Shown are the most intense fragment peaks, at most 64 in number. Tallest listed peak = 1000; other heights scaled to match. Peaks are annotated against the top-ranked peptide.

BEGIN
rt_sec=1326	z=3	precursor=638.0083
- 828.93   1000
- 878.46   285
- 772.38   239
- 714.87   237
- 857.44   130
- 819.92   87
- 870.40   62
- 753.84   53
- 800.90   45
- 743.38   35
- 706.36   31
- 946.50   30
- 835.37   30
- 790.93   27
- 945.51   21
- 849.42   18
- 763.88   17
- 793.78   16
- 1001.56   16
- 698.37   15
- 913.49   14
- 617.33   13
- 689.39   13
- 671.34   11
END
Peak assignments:
mz,ion
698.37,y_6
913.49,y_8 +SK
671.34,y_12++
714.87,y_13++ +S
772.38,y_14++ +D
828.93,y_15++ +I
878.46,y_16++ +V
819.92,b_15++
706.36,y_13-NH3++
763.88,y_14-NH3++
ID: [+57.0215]-VVIDSNTGRSKGYGFVR
Certainty: 0.40
Neutral mass: 1911.003 Da

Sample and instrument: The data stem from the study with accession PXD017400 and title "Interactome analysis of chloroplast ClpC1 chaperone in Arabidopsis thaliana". Sampled organism(s): Arabidopsis thaliana. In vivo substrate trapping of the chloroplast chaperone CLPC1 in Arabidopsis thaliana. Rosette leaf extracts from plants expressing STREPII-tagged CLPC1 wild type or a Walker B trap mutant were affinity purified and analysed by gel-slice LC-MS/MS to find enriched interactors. Experimental condition: material: rosette leaf, StrepTactin affinity eluate. The protease here was trypsin. Mass spectrometer: Q Exactive.